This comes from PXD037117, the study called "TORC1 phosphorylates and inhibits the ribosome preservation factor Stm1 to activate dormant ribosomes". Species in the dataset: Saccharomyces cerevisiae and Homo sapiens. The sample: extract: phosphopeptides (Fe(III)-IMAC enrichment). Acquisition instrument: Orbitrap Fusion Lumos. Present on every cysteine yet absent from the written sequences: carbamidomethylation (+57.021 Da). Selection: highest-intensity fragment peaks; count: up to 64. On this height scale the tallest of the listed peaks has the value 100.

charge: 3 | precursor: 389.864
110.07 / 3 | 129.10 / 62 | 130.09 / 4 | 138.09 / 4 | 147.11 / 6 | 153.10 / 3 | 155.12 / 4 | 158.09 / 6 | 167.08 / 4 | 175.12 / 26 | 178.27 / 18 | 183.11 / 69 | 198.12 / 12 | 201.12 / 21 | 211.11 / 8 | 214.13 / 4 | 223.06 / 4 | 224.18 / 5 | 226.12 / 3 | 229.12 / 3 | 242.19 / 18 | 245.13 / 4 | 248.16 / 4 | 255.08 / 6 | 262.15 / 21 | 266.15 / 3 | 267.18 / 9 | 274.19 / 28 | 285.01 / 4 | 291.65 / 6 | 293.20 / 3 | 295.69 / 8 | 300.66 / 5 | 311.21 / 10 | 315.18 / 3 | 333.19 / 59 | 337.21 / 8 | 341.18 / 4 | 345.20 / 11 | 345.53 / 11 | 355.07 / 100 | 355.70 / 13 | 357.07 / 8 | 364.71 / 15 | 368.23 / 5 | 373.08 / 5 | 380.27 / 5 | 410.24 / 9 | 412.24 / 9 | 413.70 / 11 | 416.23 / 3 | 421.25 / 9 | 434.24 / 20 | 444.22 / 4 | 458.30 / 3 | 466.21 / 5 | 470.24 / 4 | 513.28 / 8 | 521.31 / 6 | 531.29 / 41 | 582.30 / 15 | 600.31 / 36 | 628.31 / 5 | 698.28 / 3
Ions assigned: y1-NH3 = 158.09; y1 = 175.12; a2 = 201.12; b2-H2O = 211.11; b2 = 229.12; y2-NH3 = 245.13; y2 = 262.15; y5++ = 266.15; y6-H3PO4++ = 300.66; y3-H2O = 315.18; y3 = 333.19; y7-H3PO4++ = 364.71; y7++ = 413.70; y4-H2O = 416.23; y8-H3PO4++ = 421.25; y4 = 434.24; y8++ = 470.24; y5-H2O = 513.28; y5 = 531.29; y6-H3PO4 = 600.31; y6 = 698.28
Putative peptide: EVIKS[+79.9663]PTASR [99%]
Elemental formula: C46H83N14O19P | Explained intensity: 37% | Backbone bonds with an ion: 8 of 9 | Measured neutral mass: 1166.570 Da | Order not fixed by the main ion series: E1-V2